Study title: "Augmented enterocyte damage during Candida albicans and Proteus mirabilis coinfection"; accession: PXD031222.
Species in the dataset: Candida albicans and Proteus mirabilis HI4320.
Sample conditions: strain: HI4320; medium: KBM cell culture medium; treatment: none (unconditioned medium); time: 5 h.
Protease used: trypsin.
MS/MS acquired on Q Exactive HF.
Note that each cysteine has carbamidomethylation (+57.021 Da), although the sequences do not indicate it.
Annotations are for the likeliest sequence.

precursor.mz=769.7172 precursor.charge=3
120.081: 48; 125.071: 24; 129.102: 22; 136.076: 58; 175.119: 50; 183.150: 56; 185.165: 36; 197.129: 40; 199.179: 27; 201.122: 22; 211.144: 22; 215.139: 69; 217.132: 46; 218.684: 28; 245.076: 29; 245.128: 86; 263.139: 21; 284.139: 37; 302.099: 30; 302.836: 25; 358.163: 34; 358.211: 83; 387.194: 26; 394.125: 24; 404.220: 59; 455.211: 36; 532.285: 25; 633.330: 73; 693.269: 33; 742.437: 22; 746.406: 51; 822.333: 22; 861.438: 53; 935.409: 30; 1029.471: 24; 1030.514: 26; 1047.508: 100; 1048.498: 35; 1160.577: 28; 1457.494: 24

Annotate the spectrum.
- 175.119: y1 +R
- 404.220: y4 +TGA
- 532.285: y5 +Q
- 633.330: y6 +T
- 746.406: y7 +L
- 861.438: y8 +D
- 1047.508: y10 +GE
- 1160.577: y11 +L
- 935.409: b8
- 1048.498: b9 +L
- 387.194: y4-NH3
- 215.139: a2
- 245.076: int. ED
- 302.099: int. GED
- 358.163: int. IED
- 394.125: int. DYD
- 136.076: immonium Y

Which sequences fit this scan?
EIEDYDAVLVLGEDLTQTGAR (prob. 99%)

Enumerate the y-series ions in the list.
y1, y4, y5, y6, y7, y8, y10 and y11.

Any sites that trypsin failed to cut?
No site was missed.

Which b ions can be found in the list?
b8 and b9.